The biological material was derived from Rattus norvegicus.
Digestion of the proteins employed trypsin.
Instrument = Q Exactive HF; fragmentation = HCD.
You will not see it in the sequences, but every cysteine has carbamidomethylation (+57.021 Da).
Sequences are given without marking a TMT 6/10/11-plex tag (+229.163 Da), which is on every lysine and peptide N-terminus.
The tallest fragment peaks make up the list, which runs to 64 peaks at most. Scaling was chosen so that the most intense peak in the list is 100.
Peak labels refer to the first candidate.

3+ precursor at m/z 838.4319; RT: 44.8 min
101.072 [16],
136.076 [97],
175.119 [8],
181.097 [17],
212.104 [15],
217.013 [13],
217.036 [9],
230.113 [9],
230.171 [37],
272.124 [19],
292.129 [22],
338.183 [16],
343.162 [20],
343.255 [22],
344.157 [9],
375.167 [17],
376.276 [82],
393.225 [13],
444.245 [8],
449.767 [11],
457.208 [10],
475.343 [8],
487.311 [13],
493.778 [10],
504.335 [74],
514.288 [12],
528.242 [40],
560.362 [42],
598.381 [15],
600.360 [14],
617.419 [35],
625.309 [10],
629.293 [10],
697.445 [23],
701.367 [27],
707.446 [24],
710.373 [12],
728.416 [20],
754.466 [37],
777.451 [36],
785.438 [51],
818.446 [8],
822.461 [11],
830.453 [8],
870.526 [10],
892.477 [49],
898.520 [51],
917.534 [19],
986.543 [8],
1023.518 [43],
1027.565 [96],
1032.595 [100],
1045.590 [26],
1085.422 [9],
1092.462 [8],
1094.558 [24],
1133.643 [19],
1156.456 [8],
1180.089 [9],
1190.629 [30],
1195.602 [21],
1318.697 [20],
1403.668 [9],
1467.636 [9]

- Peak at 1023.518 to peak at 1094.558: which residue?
  The interval measures 71.040 and matches alanine (A), residue mass 71.037.

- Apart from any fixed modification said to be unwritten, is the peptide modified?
  Negative.

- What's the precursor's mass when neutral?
  It is 2512.274 Da, since (m/z − 1.00728) × 3 gives that value.

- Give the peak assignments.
  - y1 +K, 376.276
- y2 +Q, 504.335
- y3 +L, 617.419
- y4 +C, 777.451
- y5 +D, 892.477
- y6 +M, 1023.518
- y7 +A, 1094.558
- y8 +T, 1195.602
- b1 +I, 343.255
- b3 +QE, 600.360
- b4 +Q, 728.416
- b5 +G, 785.438
- b6 +I, 898.520
- b7 +E, 1027.565
- b8 +Y, 1190.629
- b9 +Q, 1318.697
- y2-NH3, 487.311
- a6, 870.526
- internal-QT-H2O, 212.104
- internal-QT, 230.113
- internal-YQ, 292.129
- immonium Q, 101.072
- immonium Y, 136.076
- whole tag, 230.171

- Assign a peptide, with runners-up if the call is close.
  {"IQEQGIEYQTAMDCLQK": "99%"}